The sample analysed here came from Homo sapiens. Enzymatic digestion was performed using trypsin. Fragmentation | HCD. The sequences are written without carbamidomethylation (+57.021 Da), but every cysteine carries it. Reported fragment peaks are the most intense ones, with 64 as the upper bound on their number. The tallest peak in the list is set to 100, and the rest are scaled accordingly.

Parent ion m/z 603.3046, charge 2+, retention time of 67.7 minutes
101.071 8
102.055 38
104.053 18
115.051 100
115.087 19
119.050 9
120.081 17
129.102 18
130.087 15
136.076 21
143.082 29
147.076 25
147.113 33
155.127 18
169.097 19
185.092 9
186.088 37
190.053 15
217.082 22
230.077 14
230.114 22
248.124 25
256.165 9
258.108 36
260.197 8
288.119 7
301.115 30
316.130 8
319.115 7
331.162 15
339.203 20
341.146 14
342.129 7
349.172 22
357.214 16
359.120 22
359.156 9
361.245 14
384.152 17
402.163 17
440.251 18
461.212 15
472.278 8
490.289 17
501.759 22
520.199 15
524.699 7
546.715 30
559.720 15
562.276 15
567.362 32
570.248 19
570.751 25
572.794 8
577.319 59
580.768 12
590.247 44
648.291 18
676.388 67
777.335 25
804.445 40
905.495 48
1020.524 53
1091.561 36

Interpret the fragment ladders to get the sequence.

Converting the precursor at m/z 603.3046 (2+) to neutral mass gives 1204.595 Da.

The y series is read from the C-terminus and starts from water plus a proton (19.018):
y1 147.113: +128.095 = K
y2 260.197: +113.084 = L/I
y3 361.245: +101.048 = T
y4 490.289: +129.044 = E
y5 577.319: +87.030 = S
y6 676.388: +99.069 = V
y7 804.445: +128.057 = Q
y8 905.495: +101.050 = T
y9 1020.524: +115.029 = D
y10 1091.561: +71.037 = A
Last y -> MH+ (whole peptide): 114.04 = maybe N, or G + G

Stepping through the b ions from the N-terminus, beginning from a proton (1.007):
b? 115.051: +114.044 = maybe N, or G + G
b? 186.088: +71.037 = A
b? 301.115: +115.027 = D
b? 402.163: +101.048 = T

Combined: {114.044}ADTQVSETLK. These steps give only the mass of each gap. Leu and Ile weigh the same, so both are written L.

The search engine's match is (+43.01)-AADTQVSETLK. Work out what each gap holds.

- (+43.01)-A: calculated 114.043, observed 114.044
Total: 1204.594 Da calculated, 1204.595 Da from the precursor.

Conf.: 99%
Ions assigned:
115.051 → b1
676.388 → y6
577.319 → y5
1020.524 → y9
905.495 → y8
804.445 → y7
102.055 → Imm-E
186.088 → b2
1091.561 → y10
147.113 → y1
301.115 → b3
217.082 → int DT
501.759 → y9-H2O²⁺
230.114 → int TQ
129.102 → y1-H2O
384.152 → b4-H2O
402.163 → b4
490.289 → y4
130.087 → y1-NH3
361.245 → y3
472.278 → y4-H2O
101.071 → Imm-Q
260.197 → y2
288.119 → int ADT